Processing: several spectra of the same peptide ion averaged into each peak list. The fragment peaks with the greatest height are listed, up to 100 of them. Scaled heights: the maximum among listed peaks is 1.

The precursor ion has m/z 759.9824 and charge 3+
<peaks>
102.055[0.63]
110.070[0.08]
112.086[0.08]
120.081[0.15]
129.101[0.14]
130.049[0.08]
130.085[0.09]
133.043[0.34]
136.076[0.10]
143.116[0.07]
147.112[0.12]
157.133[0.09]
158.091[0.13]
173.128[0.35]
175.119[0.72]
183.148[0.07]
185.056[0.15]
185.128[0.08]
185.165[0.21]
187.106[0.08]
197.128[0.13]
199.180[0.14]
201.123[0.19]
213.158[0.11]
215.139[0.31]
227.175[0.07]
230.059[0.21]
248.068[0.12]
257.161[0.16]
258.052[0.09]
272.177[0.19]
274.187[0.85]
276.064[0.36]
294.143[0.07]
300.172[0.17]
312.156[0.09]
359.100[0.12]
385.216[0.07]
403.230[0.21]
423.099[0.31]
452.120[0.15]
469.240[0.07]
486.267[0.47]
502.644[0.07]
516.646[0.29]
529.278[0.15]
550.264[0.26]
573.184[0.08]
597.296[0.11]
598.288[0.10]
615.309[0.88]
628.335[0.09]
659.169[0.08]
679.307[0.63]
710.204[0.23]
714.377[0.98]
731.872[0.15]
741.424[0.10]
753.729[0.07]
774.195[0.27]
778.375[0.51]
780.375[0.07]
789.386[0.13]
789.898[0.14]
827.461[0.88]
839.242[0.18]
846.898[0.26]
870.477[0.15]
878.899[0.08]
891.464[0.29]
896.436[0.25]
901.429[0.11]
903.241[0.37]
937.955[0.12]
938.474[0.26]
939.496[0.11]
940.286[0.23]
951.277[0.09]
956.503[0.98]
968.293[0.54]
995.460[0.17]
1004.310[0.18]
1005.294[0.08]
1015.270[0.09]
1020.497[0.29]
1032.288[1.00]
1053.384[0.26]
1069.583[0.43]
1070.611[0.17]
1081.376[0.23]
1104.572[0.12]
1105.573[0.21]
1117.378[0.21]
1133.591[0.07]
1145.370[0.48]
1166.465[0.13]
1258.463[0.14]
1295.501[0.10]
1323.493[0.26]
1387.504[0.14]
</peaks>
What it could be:
* C[Carbamidomethyl]DMVDDEELLELVEM[Oxidation]EVR with a potassium ion in place of a proton (+37.956 Da) (unlocalised) [0.99]
Peak labels: imm(E) = 102.055, imm(R-NH3) = 112.086, a(1) = 133.043, y(1)-NH3 = 158.091, y(1) = 175.119, a(2) = 248.068, y(2)-NH3 = 257.161, b(2)-H2O = 258.052, y(2) = 274.187, b(2) = 276.064, y(3)-H2O = 385.216, y(3) = 403.230, y(4)-CH4SO = 486.267, y(4) = 550.264, y(10)-NH3++ = 615.309, b(5) = 659.169, y(5) = 679.307, y(6)-CH4SO = 714.377, b(6) = 774.195, y(6) = 778.375, y(7)-CH4SO = 827.461, y(7) = 891.464, b(7) = 903.241, y(8)-CH4SO = 956.503, y(8) = 1020.497, b(8) = 1032.288, y(9)-CH4SO = 1069.583, y(9) = 1133.591, b(9) = 1145.370, b(10) = 1258.463, b(11) = 1387.504

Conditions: The sample is from Escherichia coli. Ions fragmented via HCD.